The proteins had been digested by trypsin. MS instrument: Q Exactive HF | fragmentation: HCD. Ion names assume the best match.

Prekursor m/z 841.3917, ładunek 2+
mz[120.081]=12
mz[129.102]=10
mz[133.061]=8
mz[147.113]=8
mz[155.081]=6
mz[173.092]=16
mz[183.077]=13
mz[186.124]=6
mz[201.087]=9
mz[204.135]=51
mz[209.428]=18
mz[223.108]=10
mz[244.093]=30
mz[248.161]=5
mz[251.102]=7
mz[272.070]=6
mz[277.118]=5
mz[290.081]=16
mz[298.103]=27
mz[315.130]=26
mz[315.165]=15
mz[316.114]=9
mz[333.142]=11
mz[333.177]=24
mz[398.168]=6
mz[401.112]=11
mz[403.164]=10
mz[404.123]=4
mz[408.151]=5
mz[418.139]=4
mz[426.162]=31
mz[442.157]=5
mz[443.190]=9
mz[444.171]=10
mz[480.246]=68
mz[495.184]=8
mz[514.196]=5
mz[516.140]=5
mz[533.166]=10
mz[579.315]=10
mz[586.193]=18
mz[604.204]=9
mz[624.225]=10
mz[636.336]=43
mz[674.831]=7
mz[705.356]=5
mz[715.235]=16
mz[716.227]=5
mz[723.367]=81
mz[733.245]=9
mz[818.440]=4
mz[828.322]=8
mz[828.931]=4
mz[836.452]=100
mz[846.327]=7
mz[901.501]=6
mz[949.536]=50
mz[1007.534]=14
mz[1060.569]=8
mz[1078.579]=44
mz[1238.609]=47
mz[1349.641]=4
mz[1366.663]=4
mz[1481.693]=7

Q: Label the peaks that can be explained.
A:
120.081	F immonium
129.102	y1-H2O
147.113	y1
173.092	a2
183.077	b2-H2O
186.124	y2-H2O
201.087	b2
204.135	y2
244.093	int. DQ
272.070	int. C[Carbamidomethyl]E-H2O
277.118	int. FE
290.081	int. C[Carbamidomethyl]E
298.103	b3-H2O
315.130	int. ADQ
315.165	y3-H2O
316.114	b3
333.177	y3
403.164	int. C[Carbamidomethyl]EI
404.123	int. DQC[Carbamidomethyl]
418.139	int. QC[Carbamidomethyl]E
426.162	b4-H2O
444.171	b4
480.246	y4
533.166	int. DQC[Carbamidomethyl]E
579.315	y5
586.193	b5-H2O
604.204	b5
636.336	y6
674.831	y12-H2O(2+)
705.356	y7-H2O
715.235	b6-H2O
723.367	y7
733.245	b6
818.440	y8-H2O
828.322	b7-H2O
836.452	y8
846.327	b7
949.536	y9
1060.569	y10-H2O
1078.579	y10
1238.609	y11
1349.641	y12-NH3
1366.663	y12
1481.693	y13

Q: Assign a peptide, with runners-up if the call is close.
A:
  EADQC[Carbamidomethyl]EILSGVFEGK, confident, 99%

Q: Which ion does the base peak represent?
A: The m/z 836.452 peak is y8, meaning the last 8 residues (LSGVFEGK), charge 1+.

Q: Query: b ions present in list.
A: b2, b3, b4, b5, b6 and b7.

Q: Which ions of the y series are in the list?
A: y1, y2, y3, y4, y5, y6, y7, y8, y9, y10, y11, y12 and y13.